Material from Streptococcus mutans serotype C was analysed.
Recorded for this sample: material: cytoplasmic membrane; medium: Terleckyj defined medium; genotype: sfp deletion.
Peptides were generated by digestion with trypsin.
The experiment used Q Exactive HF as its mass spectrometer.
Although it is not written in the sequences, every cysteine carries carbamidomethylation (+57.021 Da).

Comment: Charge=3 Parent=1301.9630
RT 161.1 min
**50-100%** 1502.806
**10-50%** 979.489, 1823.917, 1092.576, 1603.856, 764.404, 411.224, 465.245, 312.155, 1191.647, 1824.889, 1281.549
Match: TGTTETNFDSNLASDQWVIGYTPDVVISQWLGFNK, probability 90%
PTMs: none
Elemental formula: C176H259N43O58
Monoisotopic mass: 3902.8639 Da
Precursor mass error: +0.8 ppm
Explained intensity: 97%
Protein's organism: Streptococcus mutans
Observed mass: 3902.867 Da
Order taken from the database: T1-L12, A13-I19, G20-Y21, P23-V25, S28-Q29, W30-L31, G32-K35
Matched peaks:
465.245,y4+
764.404,y6+ +WL
979.489,y8+ +SQ
1092.576,y9+ +I
1191.647,y10+ +V
1502.806,y13+ +PDV
1603.856,y14+ +T
1823.917,y16+ +GY
1281.549,b12+
312.155,int PDV
411.224,int PDVV